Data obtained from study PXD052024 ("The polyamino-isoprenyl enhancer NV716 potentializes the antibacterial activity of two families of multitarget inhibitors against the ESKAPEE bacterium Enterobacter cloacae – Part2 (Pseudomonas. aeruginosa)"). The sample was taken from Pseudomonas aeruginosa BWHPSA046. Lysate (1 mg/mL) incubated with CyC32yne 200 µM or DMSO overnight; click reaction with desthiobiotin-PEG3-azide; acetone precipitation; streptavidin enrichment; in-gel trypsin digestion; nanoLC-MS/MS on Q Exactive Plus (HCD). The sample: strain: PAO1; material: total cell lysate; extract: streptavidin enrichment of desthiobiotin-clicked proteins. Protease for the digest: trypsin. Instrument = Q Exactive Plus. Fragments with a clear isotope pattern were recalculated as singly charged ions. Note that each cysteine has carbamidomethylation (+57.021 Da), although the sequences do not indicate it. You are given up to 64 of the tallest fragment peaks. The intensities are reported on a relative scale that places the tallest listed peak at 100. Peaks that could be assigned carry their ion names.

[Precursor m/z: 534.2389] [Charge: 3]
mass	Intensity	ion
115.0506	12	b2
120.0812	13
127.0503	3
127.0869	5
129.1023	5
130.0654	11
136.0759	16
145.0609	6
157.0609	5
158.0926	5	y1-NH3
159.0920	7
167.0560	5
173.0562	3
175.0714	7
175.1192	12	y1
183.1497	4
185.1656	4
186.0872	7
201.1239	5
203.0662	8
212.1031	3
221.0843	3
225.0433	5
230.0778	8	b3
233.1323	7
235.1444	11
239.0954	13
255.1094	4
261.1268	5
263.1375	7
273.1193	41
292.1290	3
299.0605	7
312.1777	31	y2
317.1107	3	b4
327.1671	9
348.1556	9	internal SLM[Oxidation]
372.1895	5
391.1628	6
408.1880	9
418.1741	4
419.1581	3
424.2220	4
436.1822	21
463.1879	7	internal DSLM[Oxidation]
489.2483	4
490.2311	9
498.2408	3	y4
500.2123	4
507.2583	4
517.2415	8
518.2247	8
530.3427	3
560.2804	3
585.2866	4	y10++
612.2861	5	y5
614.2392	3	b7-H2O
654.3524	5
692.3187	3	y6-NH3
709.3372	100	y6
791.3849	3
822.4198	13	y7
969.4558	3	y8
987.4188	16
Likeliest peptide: GGDSDSLM[Oxidation]IPNADHR
Estimated confidence: 99%
Also possible: none close
Modifications: oxidation on M8
Calculated monoisotopic mass: 1599.6947 Da
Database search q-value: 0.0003
Protein match: Acetate kinase (ackA, Q9I5A4)
Taxon: Pseudomonas aeruginosa
Order taken from the database: S6-L7, A12-D13